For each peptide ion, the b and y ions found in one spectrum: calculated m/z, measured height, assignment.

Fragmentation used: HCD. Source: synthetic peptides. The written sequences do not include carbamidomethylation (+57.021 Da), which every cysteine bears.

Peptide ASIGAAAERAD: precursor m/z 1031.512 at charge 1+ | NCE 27
361.18 / 57 y3
471.26 / 7 b6
561.26 / 7 y5
671.34 / 8 b8
827.44 / 60 b9
898.47 / 100 b10

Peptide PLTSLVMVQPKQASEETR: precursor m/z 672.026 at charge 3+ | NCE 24
175.12 / 6 y1
211.14 / 43 b2
276.17 / 10 y2
312.19 / 15 b3
399.22 / 7 b4
512.31 / 9 b5
523.27 / 16 y9^2
587.30 / 10 y10^2
636.83 / 9 y11^2
702.35 / 18 y12^2
751.89 / 38 y13^2
808.43 / 22 y14^2
820.38 / 8 y7
851.94 / 27 y15^2
902.47 / 100 y16^2
959.01 / 16 y17^2
1045.53 / 12 y9

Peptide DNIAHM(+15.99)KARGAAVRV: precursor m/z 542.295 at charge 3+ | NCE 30
118.09 / 4 y1
230.08 / 64 b2
343.16 / 22 b3
364.73 / 2 y7^2
400.25 / 5 y8^2
414.20 / 5 b4
464.30 / 6 y9^2
537.81 / 19 y10^2
551.26 / 4 b5
572.35 / 4 y6
606.34 / 66 y11^2
641.86 / 100 y12^2
698.40 / 18 y13^2
754.40 / 5 b14^2
755.43 / 2 y14^2

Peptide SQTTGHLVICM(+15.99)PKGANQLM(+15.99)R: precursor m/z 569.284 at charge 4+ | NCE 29
175.12 / 2 y1
216.10 / 38 b2
317.15 / 3 b3
322.15 / 3 y2
363.18 / 2 b7^2
435.24 / 4 y3
515.78 / 9 y9^2
533.27 / 3 b15^3
549.27 / 6 b10^2
571.28 / 2 b16^3
589.29 / 6 y10^2
600.64 / 9 y15^3
612.27 / 2 b6
619.65 / 11 y16^3
653.33 / 14 y17^3
669.31 / 10 y11^2
687.01 / 100 y18^3
725.36 / 4 b7
725.85 / 25 y12^2
729.70 / 2 y19^3
735.37 / 3 b13^2
748.38 / 2 y6
775.39 / 31 y13^2
805.40 / 9 y7
824.43 / 4 b8
831.93 / 17 y14^2
856.42 / 3 b16^2
928.97 / 3 y16^2
1030.55 / 6 y9

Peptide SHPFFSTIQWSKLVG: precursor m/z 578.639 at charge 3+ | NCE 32
175.11 / 23 y2
225.10 / 100 b2
288.19 / 2 y3
322.15 / 7 b3
352.16 / 9 b6^2
409.23 / 3 y7^2
416.29 / 23 y4
469.22 / 28 b4
503.32 / 33 y5
516.30 / 3 y9^2
616.29 / 41 b5
616.30 / 41 b10^2
689.40 / 49 y6
703.32 / 15 b6
780.40 / 10 b13^2
804.37 / 47 b7
817.46 / 15 y7
917.45 / 14 b8
1045.51 / 29 b9
1231.59 / 8 b10

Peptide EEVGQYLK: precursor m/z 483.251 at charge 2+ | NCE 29
147.11 / 17 y1
259.09 / 14 b2
260.20 / 11 y2
304.67 / 1 y5^2
354.21 / 11 y6^2
358.16 / 1 b3
423.26 / 21 y3
551.32 / 7 y4
608.34 / 100 y5
707.41 / 45 y6
836.45 / 2 y7

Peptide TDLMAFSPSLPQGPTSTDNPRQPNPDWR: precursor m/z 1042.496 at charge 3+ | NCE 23
175.12 / 1 y1
217.08 / 5 b2
330.17 / 28 b3
344.16 / 1 y5^2
361.20 / 29 y2
461.21 / 8 b4
532.24 / 17 b5
573.28 / 1 y4
583.30 / 2 y9^2
640.32 / 3 y10^2
679.31 / 12 b6
697.83 / 1 y11^2
766.34 / 12 b7
791.87 / 1 y13^2
863.40 / 1 b8
890.92 / 3 y15^2
912.43 / 1 y7
919.43 / 7 y16^2
950.43 / 1 b9
983.46 / 1 y17^2
1031.99 / 62 y18^2
1063.51 / 4 b10
1088.53 / 5 y19^2
1132.05 / 6 y20^2
1165.59 / 1 y9
1171.56 / 2 b22^2
1180.57 / 100 y21^2
1224.09 / 61 y22^2
1279.63 / 6 y10
1288.62 / 1 b12
1297.62 / 39 y23^2
1325.63 / 1 b25^2
1333.14 / 22 y24^2
1345.65 / 1 b13
1398.66 / 5 y25^2
1455.20 / 1 y26^2

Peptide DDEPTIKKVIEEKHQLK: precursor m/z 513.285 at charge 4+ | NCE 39
147.11 / 77 y1
231.06 / 100 b2
260.20 / 33 y2
263.16 / 17 y4^2
360.10 / 8 b3
388.26 / 22 y3
391.73 / 7 y6^2
456.25 / 8 y7^2
512.79 / 21 y8^2
525.31 / 67 y4
531.99 / 11 y13^3
562.33 / 13 y9^2
564.35 / 36 y14^3
626.37 / 23 y10^2
653.41 / 22 y5
690.42 / 28 y11^2
746.96 / 8 y12^2
782.45 / 21 y6
797.49 / 19 y13^2
911.49 / 32 y7
1024.58 / 25 y8
1123.65 / 16 y9
1251.74 / 7 y10

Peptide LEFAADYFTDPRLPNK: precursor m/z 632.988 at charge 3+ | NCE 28
147.11 / 15 y1
243.13 / 78 b2
261.16 / 2 y2
358.21 / 8 y3
362.73 / 29 y6^2
390.20 / 14 b3
461.24 / 4 b4
471.29 / 2 y4
532.28 / 2 b5
544.30 / 8 y9^2
625.83 / 18 y10^2
683.34 / 22 y11^2
718.86 / 51 y12^2
724.45 / 65 y6
754.38 / 48 y13^2
770.38 / 3 b13^2
827.91 / 100 y14^2
839.47 / 6 y7
875.93 / 5 b15^2
892.44 / 21 y15^2
940.52 / 16 y8
1087.59 / 7 y9
1250.65 / 3 y10
1365.68 / 3 y11

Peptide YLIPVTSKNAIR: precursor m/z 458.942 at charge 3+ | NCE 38
175.12 / 18 y1
277.15 / 32 b2
288.20 / 3 y2
301.19 / 4 y5^2
344.71 / 5 y6^2
359.24 / 7 y3
390.24 / 1 b3
395.23 / 20 y7^2
444.77 / 14 y8^2
473.28 / 23 y4
493.29 / 46 y9^2
549.84 / 2 y10^2
601.38 / 14 y5
688.41 / 30 y6
774.44 / 1 b7
789.46 / 100 y7
888.53 / 28 y8
985.58 / 17 y9

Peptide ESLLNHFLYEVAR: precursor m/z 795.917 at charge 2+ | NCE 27
175.12 / 23 y1
217.08 / 14 b2
246.16 / 14 y2
330.17 / 56 b3
345.22 / 25 y3
443.25 / 16 b4
474.27 / 22 y4
517.77 / 35 y8^2
557.29 / 11 b5
574.80 / 53 y9^2
623.81 / 4 b10^2
631.34 / 57 y10^2
637.33 / 45 y5
673.34 / 1 b11^2
687.88 / 52 y11^2
694.35 / 39 b6
731.40 / 43 y12^2
750.41 / 69 y6
841.42 / 26 b7
897.48 / 100 y7
954.50 / 15 b8
1034.54 / 77 y8
1117.57 / 9 b9
1148.58 / 77 y9
1246.61 / 10 b10
1261.67 / 18 y10
1345.68 / 5 b11
1374.75 / 2 y11
1416.72 / 5 b12
1461.78 / 1 y12

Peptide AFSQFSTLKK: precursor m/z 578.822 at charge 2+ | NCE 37
147.11 / 29 y1
219.11 / 77 b2
275.21 / 49 y2
288.69 / 1 y5^2
306.14 / 12 b3
388.29 / 23 y3
426.25 / 3 y7^2
434.20 / 2 b4
469.77 / 11 y8^2
489.34 / 21 y4
543.30 / 6 y9^2
576.37 / 47 y5
581.27 / 2 b5
723.44 / 88 y6
851.50 / 18 y7
938.53 / 100 y8
1085.60 / 5 y9

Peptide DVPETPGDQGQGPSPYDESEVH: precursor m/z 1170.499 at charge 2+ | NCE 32
156.08 / 100 y1
215.10 / 5 b2
255.15 / 35 y2
312.16 / 4 b3
384.19 / 8 y3
441.20 / 6 b4
471.22 / 22 y4
542.25 / 8 b5
600.26 / 23 y5
715.29 / 20 y6
765.33 / 4 y14^2
811.35 / 1 b8
851.35 / 2 y16^2
878.35 / 5 y7
899.88 / 95 y17^2
939.41 / 3 b9
950.40 / 25 y18^2
975.41 / 49 y8
996.43 / 2 b10
1062.44 / 8 y9
1063.45 / 28 y20^2
1124.49 / 1 b11
1159.49 / 20 y10
1216.51 / 37 y11
1401.59 / 9 y13

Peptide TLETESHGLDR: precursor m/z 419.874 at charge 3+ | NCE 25
175.12 / 4 y1
215.14 / 20 b2
290.15 / 1 y2
299.16 / 4 y5^2
342.67 / 8 y6^2
344.18 / 1 b3
403.23 / 1 y3
407.20 / 5 y7^2
428.20 / 1 b8^2
457.72 / 28 y8^2
460.25 / 11 y4
522.24 / 100 y9^2
578.78 / 16 y10^2
597.31 / 5 y5
684.34 / 7 y6
813.38 / 4 y7
914.43 / 2 y8